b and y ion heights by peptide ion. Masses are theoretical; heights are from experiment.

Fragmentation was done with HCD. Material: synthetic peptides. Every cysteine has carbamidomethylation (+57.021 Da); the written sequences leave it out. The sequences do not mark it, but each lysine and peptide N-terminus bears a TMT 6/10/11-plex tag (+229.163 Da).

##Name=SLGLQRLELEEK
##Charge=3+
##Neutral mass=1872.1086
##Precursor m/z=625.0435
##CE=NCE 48
mass, int [%], ion
253.163, 5, y2++
317.202, 52, b1+
376.276, 44, y1+
430.286, 28, b2+
442.779, 8, b6++
487.308, 100, b3+
495.289, 2, y6++
499.321, 2, b7++
505.318, 29, y2+
563.843, 8, b8++
600.392, 44, b4+
620.385, 2, b9++
634.361, 19, y3+
637.369, 1, y8++
684.906, 3, b10++
693.911, 2, y9++
722.422, 1, y10++
728.450, 16, b5+
747.445, 13, y4+
876.488, 6, y5+
989.572, 5, y6+
//

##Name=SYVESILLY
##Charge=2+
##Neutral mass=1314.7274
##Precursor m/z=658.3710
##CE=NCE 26
mass, int [%], ion
182.081, 6, y1+
295.165, 22, y2+
408.249, 2, y3+
579.334, 4, b3+
708.377, 9, b4+
795.409, 45, b5+
908.493, 100, b6+
1021.577, 94, b7+
1134.661, 6, b8+
//

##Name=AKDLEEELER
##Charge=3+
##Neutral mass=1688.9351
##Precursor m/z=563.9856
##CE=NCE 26
mass, int [%], ion
175.119, 46, y1+
301.207, 3, b1+
304.162, 2, y2+
329.736, 5, b2++
387.250, 100, b3++
417.246, 16, y3+
443.792, 11, b4++
508.313, 19, b5++
546.288, 12, y4+
572.834, 31, b6++
637.356, 53, b7++
675.331, 11, y5+
693.898, 27, b8++
695.375, 7, y9++
758.419, 61, b9++
804.373, 5, y6+
917.457, 36, y7+
1032.484, 3, y8+
//

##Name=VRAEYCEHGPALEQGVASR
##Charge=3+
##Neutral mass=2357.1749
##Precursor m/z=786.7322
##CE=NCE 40
mass, int [%], ion
175.119, 57, y1+
262.151, 8, y2+
329.239, 8, b1+
333.188, 13, y3+
343.213, 14, b4++
432.257, 6, y4+
485.340, 7, b2+
489.278, 24, y5+
504.760, 26, b6++
569.282, 50, b7++
617.337, 43, y6+
637.811, 35, b8++
666.322, 56, b9++
685.419, 14, b4+
714.848, 15, b10++
746.379, 42, y7+
750.367, 26, b11++
806.909, 8, b12++
859.463, 39, y8+
871.430, 7, b13++
930.500, 31, y9+
963.970, 6, b15++
1008.513, 12, b6+
1027.553, 91, y10+
1084.575, 100, y11+
1092.539, 13, b18++
1137.556, 58, b7+
1221.633, 14, y12+
1274.615, 9, b8+
//

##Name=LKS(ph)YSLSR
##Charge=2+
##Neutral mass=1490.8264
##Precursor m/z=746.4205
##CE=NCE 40
mass, int [%], ion
175.119, 100, y1+
262.151, 25, y2+
343.254, 31, b1+
375.235, 16, y3+
462.267, 17, y4+
625.330, 26, y5+
700.512, 13, b2+
//

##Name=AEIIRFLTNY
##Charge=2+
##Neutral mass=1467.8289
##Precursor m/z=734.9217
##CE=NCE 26
mass, int [%], ion
296.124, 9, y2+
301.207, 14, b1+
397.172, 7, y3+
406.763, 21, b5++
430.250, 20, b2+
480.297, 9, b6++
536.839, 22, b7++
543.334, 17, b3+
644.385, 100, b9++
656.418, 13, b4+
813.425, 12, y6+
926.509, 16, y7+
1039.594, 36, y8+
1072.672, 6, b7+
1168.636, 34, y9+
1173.719, 9, b8+
//

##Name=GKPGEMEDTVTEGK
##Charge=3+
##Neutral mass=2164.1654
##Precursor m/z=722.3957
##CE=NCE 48
mass, int [%], ion
188.642, 1, y1++
217.152, 3, y2++
287.192, 53, b1+
322.728, 32, b2++
371.255, 2, b3++
376.276, 36, y1+
399.766, 13, b4++
433.297, 100, y2+
464.287, 66, b5++
529.807, 14, b6++
562.340, 33, y3+
594.328, 14, b7++
644.450, 26, b2+
651.842, 62, b8++
663.387, 44, y4+
702.366, 4, b9++
762.456, 8, y5+
798.524, 3, b4+
863.504, 6, y6+
927.566, 8, b5+
978.531, 2, y7+
1058.607, 2, b6+
1107.573, 1, y8+
1187.649, 2, b7+
1238.614, 1, y9+
1302.676, 7, b8+
//

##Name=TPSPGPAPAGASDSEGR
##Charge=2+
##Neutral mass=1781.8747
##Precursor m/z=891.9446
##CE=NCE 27
mass, int [%], ion
175.119, 3, y1+
232.140, 20, y2+
331.218, 100, b1+
361.183, 1, y3+
448.215, 51, y4+
515.303, 32, b3+
557.760, 1, y12++
563.242, 2, y5+
634.797, 32, y14++
650.274, 2, y6+
669.377, 6, b5+
678.313, 2, y15++
721.311, 1, y7+
726.839, 48, y16++
778.333, 4, y8+
837.467, 13, b7+
849.370, 1, y9+
946.422, 13, y10+
1005.557, 3, b9+
1114.512, 3, y12+
1133.615, 2, b11+
1171.534, 2, y13+
1268.587, 12, y14+
1335.674, 13, b13+
1452.671, 30, y16+
1551.749, 4, b15+
//

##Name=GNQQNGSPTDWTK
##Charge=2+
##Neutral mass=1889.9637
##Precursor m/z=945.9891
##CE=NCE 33
mass, int [%], ion
376.276, 42, y1+
477.323, 33, y2+
529.293, 17, b3+
657.352, 25, b4+
663.403, 100, y3+
771.395, 17, b5+
778.430, 8, y4+
828.416, 8, b6+
915.448, 50, b7+
976.530, 50, y6+
1063.562, 8, y7+
1120.584, 17, y8+
1228.576, 50, b10+
1234.627, 17, y9+
//

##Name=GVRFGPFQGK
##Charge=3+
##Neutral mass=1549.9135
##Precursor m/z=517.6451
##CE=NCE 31
mass, int [%], ion
217.152, 2, y2++
271.684, 19, b3++
281.182, 5, y3++
287.192, 4, b1+
345.218, 5, b4++
373.729, 13, b5++
376.276, 19, y1+
386.260, 5, b2+
403.242, 22, y5++
422.256, 6, b6++
431.753, 3, y6++
433.297, 100, y2+
495.790, 18, b7++
542.361, 2, b3+
559.819, 17, b8++
561.356, 62, y3+
583.338, 3, y8++
588.330, 6, b9++
632.872, 4, y9++
708.424, 23, y4+
746.451, 3, b5+
805.477, 11, y5+
862.498, 9, y6+
990.572, 2, b7+
1009.567, 9, y7+
1118.631, 2, b8+
//